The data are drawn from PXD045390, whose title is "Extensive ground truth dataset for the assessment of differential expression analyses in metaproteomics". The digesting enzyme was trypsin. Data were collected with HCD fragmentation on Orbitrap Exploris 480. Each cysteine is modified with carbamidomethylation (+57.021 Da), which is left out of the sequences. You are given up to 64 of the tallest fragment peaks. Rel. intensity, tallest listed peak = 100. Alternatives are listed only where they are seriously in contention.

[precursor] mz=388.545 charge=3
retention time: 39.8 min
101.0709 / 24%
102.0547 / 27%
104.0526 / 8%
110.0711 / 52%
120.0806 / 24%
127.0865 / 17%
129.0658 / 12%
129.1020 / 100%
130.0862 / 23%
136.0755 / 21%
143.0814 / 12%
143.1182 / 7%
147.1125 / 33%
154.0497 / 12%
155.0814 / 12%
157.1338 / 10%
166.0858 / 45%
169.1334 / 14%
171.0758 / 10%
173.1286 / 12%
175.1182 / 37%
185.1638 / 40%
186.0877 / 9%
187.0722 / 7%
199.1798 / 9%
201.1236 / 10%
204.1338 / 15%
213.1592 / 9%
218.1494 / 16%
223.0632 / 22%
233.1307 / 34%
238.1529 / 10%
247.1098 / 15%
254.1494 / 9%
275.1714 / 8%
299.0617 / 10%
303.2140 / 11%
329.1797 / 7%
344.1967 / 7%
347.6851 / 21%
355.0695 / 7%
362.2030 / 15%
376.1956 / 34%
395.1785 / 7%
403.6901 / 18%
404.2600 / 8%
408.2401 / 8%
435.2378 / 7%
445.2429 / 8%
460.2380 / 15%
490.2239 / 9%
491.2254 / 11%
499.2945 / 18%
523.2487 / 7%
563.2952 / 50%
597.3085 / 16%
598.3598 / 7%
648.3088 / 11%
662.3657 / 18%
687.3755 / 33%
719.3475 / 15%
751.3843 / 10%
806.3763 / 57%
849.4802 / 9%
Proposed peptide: EGIIGPANHAGK (confidence 0.99)
PTMs: none
Matched intensity: 29%
Bond coverage: 7 of 11
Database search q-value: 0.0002
Labelled peaks:
y1: 147.1125
y2: 204.1338
y3: 275.1714
y6: 597.3085
y7 2+: 347.6851
y8: 751.3843
y8 2+: 376.1956
b2: 187.0722
y1-H2O: 129.1020
y1-NH3: 130.0862
a1: 102.0547
immonium H: 110.0711